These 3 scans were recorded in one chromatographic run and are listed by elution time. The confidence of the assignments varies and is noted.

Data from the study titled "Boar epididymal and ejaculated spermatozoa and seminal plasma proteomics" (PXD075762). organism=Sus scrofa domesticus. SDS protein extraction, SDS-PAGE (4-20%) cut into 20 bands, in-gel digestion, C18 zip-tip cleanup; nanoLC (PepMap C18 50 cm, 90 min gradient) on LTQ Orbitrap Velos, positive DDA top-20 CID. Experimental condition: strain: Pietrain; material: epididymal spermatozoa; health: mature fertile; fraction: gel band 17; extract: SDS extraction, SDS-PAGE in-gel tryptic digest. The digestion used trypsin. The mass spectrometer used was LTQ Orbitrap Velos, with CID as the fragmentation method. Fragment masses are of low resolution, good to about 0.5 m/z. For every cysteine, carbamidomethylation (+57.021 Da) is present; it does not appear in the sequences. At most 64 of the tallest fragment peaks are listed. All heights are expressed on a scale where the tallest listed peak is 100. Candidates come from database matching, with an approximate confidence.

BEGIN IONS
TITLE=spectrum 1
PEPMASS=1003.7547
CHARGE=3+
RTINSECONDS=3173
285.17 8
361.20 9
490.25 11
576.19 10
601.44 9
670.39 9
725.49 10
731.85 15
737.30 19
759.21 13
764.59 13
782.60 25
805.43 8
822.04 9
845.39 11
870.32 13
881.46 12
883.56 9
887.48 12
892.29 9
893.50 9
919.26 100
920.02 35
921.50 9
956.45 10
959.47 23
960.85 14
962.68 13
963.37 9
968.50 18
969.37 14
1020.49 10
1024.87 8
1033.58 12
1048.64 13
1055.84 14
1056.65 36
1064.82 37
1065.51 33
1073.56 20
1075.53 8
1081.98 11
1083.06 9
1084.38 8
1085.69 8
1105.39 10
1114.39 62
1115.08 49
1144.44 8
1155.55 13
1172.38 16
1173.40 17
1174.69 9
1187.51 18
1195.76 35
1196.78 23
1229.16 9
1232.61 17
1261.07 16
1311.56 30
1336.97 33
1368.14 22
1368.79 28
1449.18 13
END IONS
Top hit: ICDTEYVQYPNYCAFKSQQCM[Oxidation]MR selected as M+1 (possible); ICDTEYVQYPNYCAFKSQQCMM[Oxidation]R selected as M+1 (unlikely); ICDTEYVQYPN[Deamidated]YCAFKSQQCM[Oxidation]MR (unlikely)
Assignments (first sequence):
- 919.26: y14++
- 1114.39: y17++
- 1064.82: y16++
- 1195.76: y18++
- 1368.14: y21++
- 1172.38: b9
- 731.85: y11++
- 1155.55: b9-NH3
- 870.32: y13++
- 881.46: b7
- 490.25: b4
- 956.45: y7
- 963.37: b15++
- 361.20: a3
- 1084.38: y8
- 1144.44: a9

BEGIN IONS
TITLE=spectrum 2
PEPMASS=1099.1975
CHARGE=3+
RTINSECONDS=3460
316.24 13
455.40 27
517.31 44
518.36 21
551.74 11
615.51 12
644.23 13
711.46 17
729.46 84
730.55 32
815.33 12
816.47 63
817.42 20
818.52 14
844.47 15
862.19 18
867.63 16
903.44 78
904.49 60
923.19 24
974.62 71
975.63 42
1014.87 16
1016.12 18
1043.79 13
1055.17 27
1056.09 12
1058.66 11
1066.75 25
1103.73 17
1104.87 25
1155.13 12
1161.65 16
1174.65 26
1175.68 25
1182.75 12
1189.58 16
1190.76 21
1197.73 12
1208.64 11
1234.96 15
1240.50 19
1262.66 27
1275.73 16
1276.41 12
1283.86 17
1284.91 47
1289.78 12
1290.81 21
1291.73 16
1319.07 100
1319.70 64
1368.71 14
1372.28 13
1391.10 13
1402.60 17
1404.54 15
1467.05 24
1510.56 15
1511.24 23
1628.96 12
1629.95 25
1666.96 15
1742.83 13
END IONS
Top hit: YLSPVVGGSQAQHLDN[Deamidated]PELDAEASSPDLQTR (possible); YLSPVVGGSQAQ[Deamidated]HLDNPELDAEASSPDLQTR (unlikely); YLSPVVGGSQ[Deamidated]AQHLDNPELDAEASSPDLQTR (unlikely)
These differ only in where the modification sits.
Assignments (first sequence):
- 1319.07: y25++
- 729.46: y6
- 903.44: y8
- 974.62: y9
- 816.47: y7
- 517.31: y4
- 975.63: y9 13C
- 730.55: y6 13C
- 1055.17: y19++
- 1174.65: y11
- 1467.05: y28++
- 1290.81: y24++
- 817.42: y7 13C
- 1240.50: b24++
- 1402.60: y13
- 1103.73: y10
- 711.46: y6-H2O
- 1161.65: b22++
- 1510.56: y29++ or b29++
- 1368.71: y26++
- 1289.78: y12
- 1628.96: y15
- 815.33: y15++

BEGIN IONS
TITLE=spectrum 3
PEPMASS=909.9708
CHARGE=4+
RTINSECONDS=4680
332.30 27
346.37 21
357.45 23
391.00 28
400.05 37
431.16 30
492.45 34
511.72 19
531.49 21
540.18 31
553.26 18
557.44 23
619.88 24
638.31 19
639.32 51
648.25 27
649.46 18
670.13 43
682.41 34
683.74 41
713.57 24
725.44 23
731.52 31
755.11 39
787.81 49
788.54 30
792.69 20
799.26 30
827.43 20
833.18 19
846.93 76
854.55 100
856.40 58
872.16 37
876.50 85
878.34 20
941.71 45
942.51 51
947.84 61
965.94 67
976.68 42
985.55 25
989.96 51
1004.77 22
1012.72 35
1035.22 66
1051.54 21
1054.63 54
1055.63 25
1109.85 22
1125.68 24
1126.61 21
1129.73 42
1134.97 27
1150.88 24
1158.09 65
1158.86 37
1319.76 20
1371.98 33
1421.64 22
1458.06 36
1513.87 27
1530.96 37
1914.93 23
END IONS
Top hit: HVGDLGN[Deamidated]VTAGKDGVATVYIEDSVIALSGDHSIIGR (possible); HVGDLGNVTAGKDGVATVYIEDSVIALSGDHSIIGR selected as M+1 (unlikely)
The 1 Da shift has two readings: isotope or deamidation.
Assignments (first sequence):
- 854.55: y8
- 876.50: b9-H2O
- 846.93: b18++
- 1158.09: y22++
- 947.84: b29+++
- 1054.63: y10
- 941.71: y9
- 682.41: y6
- 1055.63: y10 13C
- 1125.68: y11
- 1150.88: b23++ or b12
- 1126.61: y11 13C
- 1319.76: y13-H2O
- 511.72: b11++